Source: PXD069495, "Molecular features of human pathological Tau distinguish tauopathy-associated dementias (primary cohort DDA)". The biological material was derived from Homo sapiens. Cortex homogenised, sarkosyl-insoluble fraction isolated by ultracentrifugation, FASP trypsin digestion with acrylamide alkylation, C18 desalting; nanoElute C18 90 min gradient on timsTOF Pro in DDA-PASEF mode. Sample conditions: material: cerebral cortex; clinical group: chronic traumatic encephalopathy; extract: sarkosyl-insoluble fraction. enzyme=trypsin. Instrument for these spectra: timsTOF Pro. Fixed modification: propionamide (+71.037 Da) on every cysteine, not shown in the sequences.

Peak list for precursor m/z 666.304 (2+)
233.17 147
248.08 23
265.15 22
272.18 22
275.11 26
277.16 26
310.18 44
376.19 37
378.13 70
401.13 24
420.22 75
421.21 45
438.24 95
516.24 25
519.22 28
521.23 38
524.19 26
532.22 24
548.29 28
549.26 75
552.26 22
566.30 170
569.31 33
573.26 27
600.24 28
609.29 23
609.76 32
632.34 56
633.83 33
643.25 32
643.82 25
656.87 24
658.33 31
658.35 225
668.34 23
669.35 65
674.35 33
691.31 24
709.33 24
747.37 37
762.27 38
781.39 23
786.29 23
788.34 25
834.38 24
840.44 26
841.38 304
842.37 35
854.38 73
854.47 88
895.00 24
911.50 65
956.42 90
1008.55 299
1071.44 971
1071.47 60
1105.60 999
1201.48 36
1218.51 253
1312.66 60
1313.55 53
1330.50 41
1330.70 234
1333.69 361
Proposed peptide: LFDDCTQQYK
Confidence: 99%
Explained intensity: 40%
Backbone bonds with an ion: 7 of 9
Stretches of unproven order: C5-T6, Y9-K10
Explained peaks:
a2: 233.17
y2: 310.18
b3: 376.19
y3-H2O: 420.22
y3-NH3: 421.21
y3: 438.24
y4-H2O: 548.29
y4-NH3: 549.26
y4: 566.30
y9^2: 609.76
y6: 841.38
y7: 956.42
y8: 1071.44
y9-NH3: 1201.48
y9: 1218.51